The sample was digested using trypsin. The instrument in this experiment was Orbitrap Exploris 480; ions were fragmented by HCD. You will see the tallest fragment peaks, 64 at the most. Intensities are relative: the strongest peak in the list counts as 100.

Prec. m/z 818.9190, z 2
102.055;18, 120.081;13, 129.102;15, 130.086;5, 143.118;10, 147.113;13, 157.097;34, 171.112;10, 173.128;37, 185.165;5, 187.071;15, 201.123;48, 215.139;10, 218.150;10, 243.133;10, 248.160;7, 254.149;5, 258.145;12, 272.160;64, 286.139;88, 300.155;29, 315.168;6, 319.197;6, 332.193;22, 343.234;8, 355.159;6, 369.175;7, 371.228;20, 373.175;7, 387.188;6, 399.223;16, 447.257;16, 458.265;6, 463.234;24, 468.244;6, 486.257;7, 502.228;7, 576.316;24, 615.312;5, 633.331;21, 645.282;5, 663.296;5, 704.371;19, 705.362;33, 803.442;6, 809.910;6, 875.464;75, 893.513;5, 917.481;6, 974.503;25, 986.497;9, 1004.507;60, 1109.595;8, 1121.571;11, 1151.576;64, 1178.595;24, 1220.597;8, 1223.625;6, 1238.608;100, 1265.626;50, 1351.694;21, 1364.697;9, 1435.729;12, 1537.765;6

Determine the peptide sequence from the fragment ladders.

The 2+ precursor at m/z 818.9190 corresponds to a neutral mass of 1635.823 Da.

y series, read from the C-terminus, beginning at water plus a proton (19.018):
y1 147.113: +128.095 = K
y2 218.150: +71.037 = A
y3 332.193: +114.043 = N
y4 463.234: +131.041 = M
y5 576.316: +113.082 = L/I
y6 705.362: +129.046 = E
y8 875.464: +170.102 = a gap that could be A + V, or G + L/I
y9 1004.507: +129.043 = E
y10 1151.576: +147.069 = F
y11 1238.608: +87.032 = S
y12 1351.694: +113.086 = L/I
y ion 1537.765: +186.071 = a gap that could be W, or A + D, or E + G
From the final y ion to the whole peptide (MH+): 99.07 = V

From a start of one proton (1.007), the b ions read from the N-terminal end:
b ion 157.097: +156.090 = a gap that could be R, or G + V
b ion 286.139: +129.042 = E
b ion 399.223: +113.084 = L/I
b ion 486.257: +87.034 = S

From b 157.097, y 1537.765 and the neutral mass: 57.02 = G

The steps fix VGELSFE{170.102}ELMNAK, where a mass stands for residues that they leave open. Read L as L or I.

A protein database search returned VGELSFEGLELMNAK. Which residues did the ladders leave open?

170.102 = GL (calculated 170.106)
Total: 1635.818 Da calculated, 1635.823 Da from the precursor.

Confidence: 0.99
Labelled peaks:
147.113  y1
218.150  y2
332.193  y3
463.234  y4
576.316  y5
705.362  y6
875.464  y8
1004.507  y9
1151.576  y10
1238.608  y11
1351.694  y12
1537.765  y14
157.097  b2
286.139  b3
399.223  b4
486.257  b5
130.086  y1-NH3
201.123  y2-NH3
315.168  y3-NH3
986.497  y9-H2O
1220.597  y11-H2O
468.244  b5-H2O
615.312  b6-H2O
129.102  a2
258.145  a3
809.910  p-H2O++
143.118  int GL-CO
171.112  int GL
187.071  int GE
215.139  int EL-CO
243.133  int EL
300.155  int GEL
387.188  int GELS
102.055  imm. E
120.081  imm. F
Probable second peptide in the scan: TVAVSGFGNVAWGAATK (2+, m/z 818.43): y2 248.160, b3 272.160, y3 319.197, b4 371.228, y5 447.257, y6 633.331, y7 704.371, y8 803.442, y9 917.481, y10 974.503, y11 1121.571, y12 1178.595, y13 1265.626, y14 1364.697, y15 1435.729